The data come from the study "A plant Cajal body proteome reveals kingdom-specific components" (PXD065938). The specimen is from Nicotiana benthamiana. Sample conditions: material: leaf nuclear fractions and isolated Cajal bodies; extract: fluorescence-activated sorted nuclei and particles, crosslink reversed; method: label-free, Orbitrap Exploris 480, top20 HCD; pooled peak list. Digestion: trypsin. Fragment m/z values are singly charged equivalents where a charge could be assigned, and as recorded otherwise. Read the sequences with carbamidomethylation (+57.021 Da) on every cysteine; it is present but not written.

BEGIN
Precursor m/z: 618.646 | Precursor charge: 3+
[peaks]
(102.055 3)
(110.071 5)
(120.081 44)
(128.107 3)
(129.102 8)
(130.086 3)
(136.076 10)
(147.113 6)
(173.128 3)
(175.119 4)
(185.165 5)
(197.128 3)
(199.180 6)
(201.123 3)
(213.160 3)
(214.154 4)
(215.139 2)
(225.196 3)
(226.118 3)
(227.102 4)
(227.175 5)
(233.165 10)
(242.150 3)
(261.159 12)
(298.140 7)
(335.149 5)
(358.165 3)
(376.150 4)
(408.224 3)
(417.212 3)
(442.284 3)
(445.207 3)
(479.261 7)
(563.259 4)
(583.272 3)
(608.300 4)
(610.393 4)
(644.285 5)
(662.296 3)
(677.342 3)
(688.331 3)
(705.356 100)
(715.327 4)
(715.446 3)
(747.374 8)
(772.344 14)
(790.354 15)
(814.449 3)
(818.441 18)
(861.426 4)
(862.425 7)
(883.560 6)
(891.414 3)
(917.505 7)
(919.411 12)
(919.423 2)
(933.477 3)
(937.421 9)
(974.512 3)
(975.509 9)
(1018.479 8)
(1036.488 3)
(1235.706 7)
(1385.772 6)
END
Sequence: WAM(+31.99)LGAAGFVIPEAFNK (50%); alternatively W(+31.99)AMLGAAGFVIPEAFNK (35%)
Neutral mass: 1852.916 Da
Matched peaks (first sequence): y1 = 147.11, y2 = 261.16, y3 = 408.22, y4 = 479.26, y5 = 608.30, y6 = 705.36, y7 = 818.44, y8 = 917.51, b6 = 662.30, b8 = 790.35, b9 = 937.42, b10 = 1036.49, y1-H2O = 129.10, y1-NH3 = 130.09, y6-NH3 = 688.33, b6-H2O = 644.29, b7-H2O = 715.33, b8-H2O = 772.34, b9-H2O = 919.41, b10-H2O = 1018.48, int. VI-CO = 185.17, int. VI = 213.16, int. PE = 227.10, int. LGA = 242.15, int. PEA = 298.14, int. PEAF = 445.21, Imm-E = 102.06, Imm-F = 120.08